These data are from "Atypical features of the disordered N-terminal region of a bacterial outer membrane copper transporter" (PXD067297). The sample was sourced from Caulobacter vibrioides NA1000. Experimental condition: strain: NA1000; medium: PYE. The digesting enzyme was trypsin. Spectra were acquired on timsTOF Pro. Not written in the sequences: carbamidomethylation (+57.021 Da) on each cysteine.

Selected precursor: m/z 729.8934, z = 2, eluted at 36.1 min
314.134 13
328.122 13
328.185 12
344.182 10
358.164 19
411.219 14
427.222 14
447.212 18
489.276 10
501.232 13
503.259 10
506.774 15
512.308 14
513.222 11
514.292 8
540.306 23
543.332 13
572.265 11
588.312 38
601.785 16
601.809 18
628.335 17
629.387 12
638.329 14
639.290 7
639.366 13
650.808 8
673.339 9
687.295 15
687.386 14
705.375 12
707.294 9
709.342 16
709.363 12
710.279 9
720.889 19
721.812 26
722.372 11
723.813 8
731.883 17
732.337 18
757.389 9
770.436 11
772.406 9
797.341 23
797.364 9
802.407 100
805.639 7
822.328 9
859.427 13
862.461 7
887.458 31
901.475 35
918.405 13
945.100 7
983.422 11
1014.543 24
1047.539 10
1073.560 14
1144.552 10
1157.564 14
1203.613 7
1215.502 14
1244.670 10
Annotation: 588.312 is y5, 687.386 is y6, 802.407 is y7, 901.475 is y8, 1014.543 is y9, 1244.670 is y11, 673.339 is y12(2+), 344.182 is b3, 772.406 is b7, 427.222 is b4-H2O, 540.306 is b5-H2O, 639.366 is b6-H2O, 720.889 is p-H2O(2+), 328.185 is internal-LVD
Top hit: LTETLVDVNEVAR, probability 99%
Molecular formula: C62H107N17O23; Theoretical neutral mass: 1457.7726 Da; Precursor error: -0.2 ppm; Intensity explained: 34%; Cleavages seen: 8 of 12; Protein match: UDP-N-acetylglucosamine 4,6-dehydratase/UDP-D-quinovosamine 4-dehydrogenase (CCNA_03316, A0A0H3CEK5); Residues: 552-564; Protein's organism: Caulobacter vibrioides; Precursor neutral mass: 1457.772 Da; Residues whose order the peaks leave open: N9-R13